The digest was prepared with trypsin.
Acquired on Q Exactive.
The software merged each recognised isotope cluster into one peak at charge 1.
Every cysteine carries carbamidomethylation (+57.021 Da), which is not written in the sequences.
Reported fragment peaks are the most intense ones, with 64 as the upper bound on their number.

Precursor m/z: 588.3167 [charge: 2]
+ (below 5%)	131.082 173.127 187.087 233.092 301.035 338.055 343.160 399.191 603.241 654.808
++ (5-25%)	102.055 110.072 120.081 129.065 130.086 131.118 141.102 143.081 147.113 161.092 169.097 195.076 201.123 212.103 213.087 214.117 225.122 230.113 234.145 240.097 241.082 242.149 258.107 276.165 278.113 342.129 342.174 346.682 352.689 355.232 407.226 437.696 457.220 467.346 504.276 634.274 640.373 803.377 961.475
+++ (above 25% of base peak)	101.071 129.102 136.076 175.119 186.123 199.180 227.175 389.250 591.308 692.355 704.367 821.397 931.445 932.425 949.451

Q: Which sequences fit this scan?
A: ILQETSDITR (confident, 99%)

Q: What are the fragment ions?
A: 101.071 [immonium Q]; 102.055 [immonium E]; 175.119 [y1]; 199.180 [a2]; 227.175 [b2]; 230.113 [int QE-CO]; 240.097 [int QE-H2O]; 242.149 [int LQ]; 258.107 [int QE]; 276.165 [y2]; 346.682 [y6^2]; 355.232 [b3]; 389.250 [y3]; 504.276 [y4]; 591.308 [y5]; 692.355 [y6]; 821.397 [y7]; 931.445 [y8-H2O]; 932.425 [y8-NH3]; 949.451 [y8]

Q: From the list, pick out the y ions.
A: y1, y2, y3, y4, y5, y6, y7 and y8.